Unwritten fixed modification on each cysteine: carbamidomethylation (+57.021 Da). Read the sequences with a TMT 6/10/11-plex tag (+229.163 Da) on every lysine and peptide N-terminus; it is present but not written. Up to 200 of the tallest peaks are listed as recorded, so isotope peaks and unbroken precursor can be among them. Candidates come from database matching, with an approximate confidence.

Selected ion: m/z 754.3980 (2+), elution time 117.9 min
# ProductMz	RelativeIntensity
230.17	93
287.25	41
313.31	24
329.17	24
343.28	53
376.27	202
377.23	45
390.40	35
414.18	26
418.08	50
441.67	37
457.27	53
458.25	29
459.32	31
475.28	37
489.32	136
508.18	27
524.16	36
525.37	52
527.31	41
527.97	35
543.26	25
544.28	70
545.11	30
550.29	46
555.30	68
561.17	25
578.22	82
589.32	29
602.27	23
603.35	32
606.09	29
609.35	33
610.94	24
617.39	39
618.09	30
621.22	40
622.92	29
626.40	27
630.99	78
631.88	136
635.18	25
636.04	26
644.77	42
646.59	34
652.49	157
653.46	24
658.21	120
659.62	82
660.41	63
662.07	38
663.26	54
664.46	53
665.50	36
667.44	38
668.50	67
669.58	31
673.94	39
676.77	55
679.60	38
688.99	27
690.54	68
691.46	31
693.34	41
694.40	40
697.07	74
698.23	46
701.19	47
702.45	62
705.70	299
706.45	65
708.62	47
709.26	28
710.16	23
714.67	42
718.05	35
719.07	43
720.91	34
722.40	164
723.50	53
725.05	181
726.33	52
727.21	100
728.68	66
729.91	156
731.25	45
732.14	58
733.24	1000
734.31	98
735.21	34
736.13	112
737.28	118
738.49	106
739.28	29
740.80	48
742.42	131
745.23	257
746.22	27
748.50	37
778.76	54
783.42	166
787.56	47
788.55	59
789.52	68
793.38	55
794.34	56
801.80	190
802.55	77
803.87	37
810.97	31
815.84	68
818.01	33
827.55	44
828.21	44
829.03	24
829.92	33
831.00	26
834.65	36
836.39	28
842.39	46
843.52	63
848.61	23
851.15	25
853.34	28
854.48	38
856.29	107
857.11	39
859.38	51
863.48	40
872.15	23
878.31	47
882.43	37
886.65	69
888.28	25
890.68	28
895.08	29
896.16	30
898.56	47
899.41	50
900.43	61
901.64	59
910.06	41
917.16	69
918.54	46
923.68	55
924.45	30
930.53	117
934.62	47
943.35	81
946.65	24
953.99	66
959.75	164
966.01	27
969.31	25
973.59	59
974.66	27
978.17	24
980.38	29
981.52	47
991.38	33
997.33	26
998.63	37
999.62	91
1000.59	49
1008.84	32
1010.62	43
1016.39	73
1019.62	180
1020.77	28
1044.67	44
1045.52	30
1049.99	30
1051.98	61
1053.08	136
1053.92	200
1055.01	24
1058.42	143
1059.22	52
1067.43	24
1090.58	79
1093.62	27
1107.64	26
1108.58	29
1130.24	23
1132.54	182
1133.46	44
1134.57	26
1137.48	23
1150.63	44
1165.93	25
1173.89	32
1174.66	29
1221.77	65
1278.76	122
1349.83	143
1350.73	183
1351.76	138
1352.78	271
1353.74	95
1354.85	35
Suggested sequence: GMCFMYLK (very strong)
Chemical formula: C63[13C]8H112N12[15N]2O15S3 | Monoisotopic mass: 1506.7803 Da | Precursor error: +0.8 ppm | Matched intensity: 13% | Bond coverage: 7 of 7 | Protein's organism: Paratrimastix pyriformis | Measured neutral mass: 1506.781 Da
Matched peaks:
parent-H2O^2: 745.23
y1: 376.27
b7: 1132.54
y4: 783.42
y3: 652.49
y2: 489.32
y5: 930.53
b5: 856.29
b3: 578.22
y6: 1090.58
a3: 550.29
y1+i: 377.23
b7+i: 1133.46
b1: 287.25
b5+i: 857.11
y3+i: 653.46

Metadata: Source species: Paratrimastix pyriformis. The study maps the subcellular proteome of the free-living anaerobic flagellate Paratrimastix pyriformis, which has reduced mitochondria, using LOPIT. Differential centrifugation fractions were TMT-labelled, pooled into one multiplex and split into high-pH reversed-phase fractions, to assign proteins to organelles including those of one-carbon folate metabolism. Recorded for this sample: material: cells; tmt channels: differential centrifugation subcellular fractions (LOPIT). The peptides come from proteins digested with trypsin. MS/MS on Orbitrap Fusion, fragmentation by CID. Fragment masses are of low resolution, good to about 0.5 m/z.